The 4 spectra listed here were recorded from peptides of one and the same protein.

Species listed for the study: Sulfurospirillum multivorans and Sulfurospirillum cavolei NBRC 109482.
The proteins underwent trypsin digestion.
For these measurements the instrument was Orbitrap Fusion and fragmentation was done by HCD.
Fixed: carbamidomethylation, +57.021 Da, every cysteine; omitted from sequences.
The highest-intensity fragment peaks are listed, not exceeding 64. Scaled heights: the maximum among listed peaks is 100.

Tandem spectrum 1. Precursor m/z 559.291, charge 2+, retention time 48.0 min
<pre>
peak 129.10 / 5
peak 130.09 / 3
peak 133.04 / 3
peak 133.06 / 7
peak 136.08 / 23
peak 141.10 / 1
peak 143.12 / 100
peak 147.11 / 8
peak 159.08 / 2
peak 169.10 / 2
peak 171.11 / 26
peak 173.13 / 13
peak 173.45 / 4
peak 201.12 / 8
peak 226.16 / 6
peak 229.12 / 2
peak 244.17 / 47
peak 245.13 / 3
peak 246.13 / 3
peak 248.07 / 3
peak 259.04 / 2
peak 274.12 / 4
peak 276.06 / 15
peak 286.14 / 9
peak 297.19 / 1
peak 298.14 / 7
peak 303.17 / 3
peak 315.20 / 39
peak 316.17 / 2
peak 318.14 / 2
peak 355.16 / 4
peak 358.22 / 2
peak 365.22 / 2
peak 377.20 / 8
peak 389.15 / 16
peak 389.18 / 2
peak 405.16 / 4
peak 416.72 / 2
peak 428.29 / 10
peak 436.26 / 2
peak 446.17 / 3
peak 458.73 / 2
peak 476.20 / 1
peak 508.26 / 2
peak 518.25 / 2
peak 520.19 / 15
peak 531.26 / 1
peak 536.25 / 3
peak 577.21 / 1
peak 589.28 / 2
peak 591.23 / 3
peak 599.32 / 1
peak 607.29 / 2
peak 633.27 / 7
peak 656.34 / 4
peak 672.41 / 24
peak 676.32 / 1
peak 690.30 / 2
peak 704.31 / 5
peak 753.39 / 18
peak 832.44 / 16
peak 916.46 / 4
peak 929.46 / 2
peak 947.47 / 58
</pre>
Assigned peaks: 147.11 [y1 +K], 244.17 [y2 +P], 315.20 [y3 +A], 428.29 [y4 +I], 672.41 [y6 +IM], 832.44 [y7 +C], 416.72 [y7^2+], 947.47 [y8 +D], 171.11 [b2 +GI], 286.14 [b3 +D], 446.17 [b4 +C], 690.30 [b6 +IM], 129.10 [y1-H2O], 130.09 [y1-NH3], 226.16 [y2-H2O], 297.19 [y3-H2O], 929.46 [y8-H2O], 143.12 [a2], 141.10 [int. AP-CO], 169.10 [int. AP], 201.12 [int. ID-CO], 229.12 [int. ID], 245.13 [int. IM], 246.13 [int. CI-CO], 248.07 [int. DC-CO], 274.12 [int. CI], 276.06 [int. DC], 316.17 [int. MIA], 358.22 [int. IMI], 389.15 [int. IDC], 405.16 [int. CIM], 518.25 [int. CIMI], 520.19 [int. DCIM], 133.04 [Imm-C(cam)]
Candidate sequences:
* GIDCIMIAPK: 0.99

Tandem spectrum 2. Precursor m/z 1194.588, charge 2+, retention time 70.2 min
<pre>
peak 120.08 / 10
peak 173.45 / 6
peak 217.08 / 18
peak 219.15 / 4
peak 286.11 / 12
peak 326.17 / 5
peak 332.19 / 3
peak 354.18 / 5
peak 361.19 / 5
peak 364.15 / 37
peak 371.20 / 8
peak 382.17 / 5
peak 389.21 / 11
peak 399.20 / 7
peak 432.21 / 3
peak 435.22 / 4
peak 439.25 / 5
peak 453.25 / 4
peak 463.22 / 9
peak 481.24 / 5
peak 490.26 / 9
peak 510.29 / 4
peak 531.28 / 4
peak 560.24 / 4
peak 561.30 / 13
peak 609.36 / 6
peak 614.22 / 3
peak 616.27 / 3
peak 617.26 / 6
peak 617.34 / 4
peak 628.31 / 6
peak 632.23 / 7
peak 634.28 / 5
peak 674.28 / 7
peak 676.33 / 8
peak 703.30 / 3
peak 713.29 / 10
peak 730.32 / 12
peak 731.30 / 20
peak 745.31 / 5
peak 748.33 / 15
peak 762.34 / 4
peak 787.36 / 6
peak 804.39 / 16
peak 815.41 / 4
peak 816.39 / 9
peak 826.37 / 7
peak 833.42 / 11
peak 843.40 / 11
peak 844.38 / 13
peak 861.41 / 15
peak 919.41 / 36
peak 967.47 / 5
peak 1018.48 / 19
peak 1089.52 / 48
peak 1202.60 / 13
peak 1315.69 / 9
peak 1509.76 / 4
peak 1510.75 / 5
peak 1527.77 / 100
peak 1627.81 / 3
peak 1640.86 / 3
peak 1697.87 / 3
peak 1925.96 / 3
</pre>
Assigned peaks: 332.19 [y3 +NAK], 389.21 [y4 +G], 490.26 [y5 +T], 561.30 [y6 +A], 676.33 [y7 +D], 804.39 [y8 +Q], 919.41 [y9 +D], 1018.48 [y10 +V], 1089.52 [y11 +A], 1202.60 [y12 +I], 1315.69 [y13 +L], 1527.77 [y15 +PD], 1640.86 [y16 +I], 1697.87 [y17 +G], 1925.96 [y20 +NGG], 217.08 [b2 +SE], 364.15 [b3 +F], 463.22 [b4 +V], 634.28 [b6 +NG], 748.33 [b8 +GG], 861.41 [b9 +I], 371.20 [y4-H2O], 787.36 [y8-NH3], 1509.76 [y15-H2O], 1510.75 [y15-NH3], 560.24 [b5-NH3], 616.27 [b6-H2O], 617.26 [b6-NH3], 674.28 [b7-NH3], 730.32 [b8-H2O], 731.30 [b8-NH3], 843.40 [b9-H2O], 844.38 [b9-NH3], 435.22 [a4], 833.42 [a9], 286.11 [int. NGGG], 326.17 [int. IPD], 361.19 [int. FVN], 439.25 [int. IPDL], 510.29 [int. PDLIA], 609.36 [int. PDLIAV], 120.08 [Imm-F]
Candidate sequences:
* SEFVNGGGIPDLIAVDQDATGNAK: 0.99

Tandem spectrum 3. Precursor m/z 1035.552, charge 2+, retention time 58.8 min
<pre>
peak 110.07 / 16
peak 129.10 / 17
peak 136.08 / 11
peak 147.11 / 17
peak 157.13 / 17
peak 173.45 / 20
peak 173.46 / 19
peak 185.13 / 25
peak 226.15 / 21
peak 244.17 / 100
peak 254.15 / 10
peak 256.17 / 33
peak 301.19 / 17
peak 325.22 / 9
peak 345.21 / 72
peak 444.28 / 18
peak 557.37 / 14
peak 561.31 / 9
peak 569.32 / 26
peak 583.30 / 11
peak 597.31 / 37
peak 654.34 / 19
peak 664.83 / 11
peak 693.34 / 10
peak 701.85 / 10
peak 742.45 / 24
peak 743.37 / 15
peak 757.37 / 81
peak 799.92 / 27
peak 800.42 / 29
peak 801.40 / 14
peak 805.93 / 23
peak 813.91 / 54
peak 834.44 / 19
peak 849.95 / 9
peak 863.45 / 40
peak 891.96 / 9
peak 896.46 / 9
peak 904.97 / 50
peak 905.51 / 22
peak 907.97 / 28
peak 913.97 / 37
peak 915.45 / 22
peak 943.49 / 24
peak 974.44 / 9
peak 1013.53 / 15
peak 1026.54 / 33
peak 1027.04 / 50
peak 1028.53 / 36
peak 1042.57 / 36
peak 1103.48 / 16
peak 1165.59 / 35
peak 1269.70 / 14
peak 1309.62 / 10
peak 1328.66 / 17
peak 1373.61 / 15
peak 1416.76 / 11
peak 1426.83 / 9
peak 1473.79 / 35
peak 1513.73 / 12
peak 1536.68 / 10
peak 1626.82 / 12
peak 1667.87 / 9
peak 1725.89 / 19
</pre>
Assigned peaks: 147.11 [y1 +K], 244.17 [y2 +P], 345.21 [y3 +T], 444.28 [y4 +V], 557.37 [y5 +I], 742.45 [y7 +GQ], 905.51 [y8 +Y], 1042.57 [y9 +H], 1269.70 [y11 +NI], 1416.76 [y12 +F], 1473.79 [y13 +G], 805.93 [y14^2+ +H], 1667.87 [y15 +G], 834.44 [y15^2+], 907.97 [y16^2+ +F], 943.49 [y17^2+ +A], 185.13 [b2 +AI], 256.17 [b3 +A], 597.31 [b6 +FGH], 654.34 [b7 +G], 801.40 [b8 +F], 915.45 [b9 +N], 1028.53 [b10 +I], 1165.59 [b11 +H], 583.30 [b11^2+], 1328.66 [b12 +Y], 664.83 [b12^2+], 693.34 [b13^2+ +G], 1513.73 [b14 +Q], 757.37 [b14^2+], 1626.82 [b15 +I], 813.91 [b15^2+], 1725.89 [b16 +V], 863.45 [b16^2+], 913.97 [b17^2+ +T], 129.10 [y1-H2O], 226.15 [y2-H2O], 569.32 [y10-H2O^2+], 904.97 [b17-H2O^2+], 157.13 [a2], 1026.54 [prec-H2O^2+], 1027.04 [prec-NH3^2+], 110.07 [Imm-H], 136.08 [Imm-Y]
Candidate sequences:
* AIAFGHGFNIHYGQIVTPK: 0.99

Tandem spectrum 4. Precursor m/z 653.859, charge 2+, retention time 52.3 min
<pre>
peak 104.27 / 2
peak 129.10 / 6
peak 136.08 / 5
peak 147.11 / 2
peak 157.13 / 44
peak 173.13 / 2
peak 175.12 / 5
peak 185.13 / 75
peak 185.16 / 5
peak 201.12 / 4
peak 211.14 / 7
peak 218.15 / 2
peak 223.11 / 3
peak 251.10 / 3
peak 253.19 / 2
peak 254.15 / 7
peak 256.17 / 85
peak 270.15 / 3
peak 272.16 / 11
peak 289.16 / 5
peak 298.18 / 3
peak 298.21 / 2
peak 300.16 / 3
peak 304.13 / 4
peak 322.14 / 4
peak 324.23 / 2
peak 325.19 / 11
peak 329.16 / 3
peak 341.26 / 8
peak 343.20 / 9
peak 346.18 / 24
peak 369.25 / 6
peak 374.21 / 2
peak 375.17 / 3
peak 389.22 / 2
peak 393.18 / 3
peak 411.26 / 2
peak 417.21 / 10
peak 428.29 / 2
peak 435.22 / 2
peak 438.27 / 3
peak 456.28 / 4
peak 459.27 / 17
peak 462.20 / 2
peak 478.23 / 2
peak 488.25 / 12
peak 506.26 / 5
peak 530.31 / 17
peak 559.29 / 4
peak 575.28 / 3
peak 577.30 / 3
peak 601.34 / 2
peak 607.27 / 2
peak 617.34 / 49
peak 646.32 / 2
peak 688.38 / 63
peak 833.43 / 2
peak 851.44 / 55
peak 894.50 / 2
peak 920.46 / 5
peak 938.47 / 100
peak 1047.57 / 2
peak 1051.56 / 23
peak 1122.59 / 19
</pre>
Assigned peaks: 175.12 [y1 +R], 289.16 [y3 +GG], 346.18 [y4 +G], 459.27 [y5 +I], 530.31 [y6 +A], 617.34 [y7 +S], 688.38 [y8 +A], 851.44 [y9 +Y], 938.47 [y10 +S], 1051.56 [y11 +L], 1122.59 [y12 +A], 185.13 [b2 +AL], 256.17 [b3 +A], 369.25 [b4 +L], 456.28 [b5 +S], 329.16 [y4-NH3], 833.43 [y9-H2O], 417.21 [y9-H2O^2+], 920.46 [y10-H2O], 438.27 [b5-H2O], 601.34 [b6-H2O], 157.13 [a2], 341.26 [a4], 428.29 [a5], 173.13 [int. LS-CO], 201.12 [int. LS], 223.11 [int. SY-CO], 251.10 [int. SY], 254.15 [int. ALS-H2O], 272.16 [int. ALS], 298.21 [int. LAL], 304.13 [int. SYA-H2O], 322.14 [int. SYA], 343.20 [int. ASAI], 393.18 [int. YASA], 435.22 [int. ALSY], 136.08 [Imm-Y]
Candidate sequences:
* ALALSYASAIGGGR: 0.99

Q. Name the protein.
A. Ketol-acid reductoisomerase (NADP(+)) (ilvC, A0AA86AKT8, Sulfurospirillum multivorans).

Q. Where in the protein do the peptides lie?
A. AIAFGHGFNIHYGQIVTPK (104-122), GIDCIMIAPK (123-132), SEFVNGGGIPDLIAVDQDATGNAK (140-163), ALALSYASAIGGGR (164-177).

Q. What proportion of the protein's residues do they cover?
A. The peptides include 67 of the 340 residues of the protein (20%).